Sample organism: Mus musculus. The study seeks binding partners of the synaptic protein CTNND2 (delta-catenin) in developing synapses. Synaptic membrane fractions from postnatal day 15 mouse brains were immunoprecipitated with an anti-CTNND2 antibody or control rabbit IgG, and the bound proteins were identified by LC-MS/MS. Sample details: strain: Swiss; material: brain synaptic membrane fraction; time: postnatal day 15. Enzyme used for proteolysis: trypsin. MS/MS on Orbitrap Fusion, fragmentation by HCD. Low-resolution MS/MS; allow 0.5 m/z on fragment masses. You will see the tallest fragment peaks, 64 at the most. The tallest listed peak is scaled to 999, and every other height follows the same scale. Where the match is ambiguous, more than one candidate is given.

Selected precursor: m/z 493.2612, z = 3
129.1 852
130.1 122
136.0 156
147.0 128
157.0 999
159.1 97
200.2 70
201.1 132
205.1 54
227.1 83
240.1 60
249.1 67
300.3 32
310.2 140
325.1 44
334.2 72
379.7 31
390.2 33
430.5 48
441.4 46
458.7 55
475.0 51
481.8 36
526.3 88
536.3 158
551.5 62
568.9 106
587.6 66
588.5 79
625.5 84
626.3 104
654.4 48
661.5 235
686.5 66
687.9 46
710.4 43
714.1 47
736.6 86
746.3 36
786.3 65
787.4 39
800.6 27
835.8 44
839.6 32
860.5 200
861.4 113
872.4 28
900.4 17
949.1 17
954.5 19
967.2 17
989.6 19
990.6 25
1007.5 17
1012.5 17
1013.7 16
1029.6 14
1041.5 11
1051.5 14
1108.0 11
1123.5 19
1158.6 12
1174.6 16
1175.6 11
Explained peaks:
129.1 → a2 or y1-H2O
136.0 → imm Y
147.0 → y1
157.0 → b2
310.2 → y2
536.3 → y4
661.5 → y11++
860.5 → y7
861.4 → y7 iso1
1174.6 → y10
1175.6 → y10 iso1
Top candidate: GVFGEKPNLPEYK
Posterior probability: 99%
Lower-ranked matches: none close
Calculated monoisotopic mass: 1476.7613 Da; Mass error: +0.3 ppm; Intensity explained: 54%; Bonds covered: 6 of 12; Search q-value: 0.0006; Protein match: Voltage-gated inwardly rectifying potassium channel KCNH3 (Kcnh3, Q9WVJ0); Protein positions: 194-206; Protein's organism: Mus musculus; Order not fixed by the main ion series: G1-V2, G4-K6, P7-L9, P10-E11